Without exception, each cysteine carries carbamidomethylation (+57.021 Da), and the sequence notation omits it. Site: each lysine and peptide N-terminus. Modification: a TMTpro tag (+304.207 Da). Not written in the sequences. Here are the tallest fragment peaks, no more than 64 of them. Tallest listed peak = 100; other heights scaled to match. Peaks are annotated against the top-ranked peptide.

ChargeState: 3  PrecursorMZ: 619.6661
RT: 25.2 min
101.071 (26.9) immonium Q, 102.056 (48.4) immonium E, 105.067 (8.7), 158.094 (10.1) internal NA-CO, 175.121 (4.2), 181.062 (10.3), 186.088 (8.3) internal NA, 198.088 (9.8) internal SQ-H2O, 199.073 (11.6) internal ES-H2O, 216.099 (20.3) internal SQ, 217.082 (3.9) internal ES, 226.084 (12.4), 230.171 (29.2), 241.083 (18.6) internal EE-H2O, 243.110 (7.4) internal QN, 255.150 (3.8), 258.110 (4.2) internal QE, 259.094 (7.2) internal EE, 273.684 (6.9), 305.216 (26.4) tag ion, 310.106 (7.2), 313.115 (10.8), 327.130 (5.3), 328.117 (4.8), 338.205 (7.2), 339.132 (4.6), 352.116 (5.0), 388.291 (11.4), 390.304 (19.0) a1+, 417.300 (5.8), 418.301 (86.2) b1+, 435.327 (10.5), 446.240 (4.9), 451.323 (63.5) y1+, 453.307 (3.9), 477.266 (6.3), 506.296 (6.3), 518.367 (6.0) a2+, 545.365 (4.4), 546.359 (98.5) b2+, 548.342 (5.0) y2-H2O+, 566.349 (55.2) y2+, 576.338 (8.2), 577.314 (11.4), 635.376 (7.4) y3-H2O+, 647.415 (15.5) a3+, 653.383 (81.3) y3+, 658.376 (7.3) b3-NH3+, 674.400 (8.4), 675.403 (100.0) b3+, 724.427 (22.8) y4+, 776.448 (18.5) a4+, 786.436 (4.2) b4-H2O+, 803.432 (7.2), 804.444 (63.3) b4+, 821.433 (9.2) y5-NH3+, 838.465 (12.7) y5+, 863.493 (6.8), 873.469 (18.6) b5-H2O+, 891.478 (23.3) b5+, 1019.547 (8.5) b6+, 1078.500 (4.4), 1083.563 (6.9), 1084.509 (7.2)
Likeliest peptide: LQEESQNASDK
ID confidence: secure, 99%
Alternative assignments: none
Formula: C65[13C]14H131N17[15N]4O29
Calculated monoisotopic mass: 1855.9773 Da
Matched intensity: 80%
Backbone bonds with an ion: 10 of 10
Species: Mus musculus

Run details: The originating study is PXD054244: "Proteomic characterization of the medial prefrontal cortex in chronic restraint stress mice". This one is from Mus musculus. Sample conditions: material: medial prefrontal cortex. The proteins had been digested by trypsin. Note that the instrument was Orbitrap Fusion Lumos.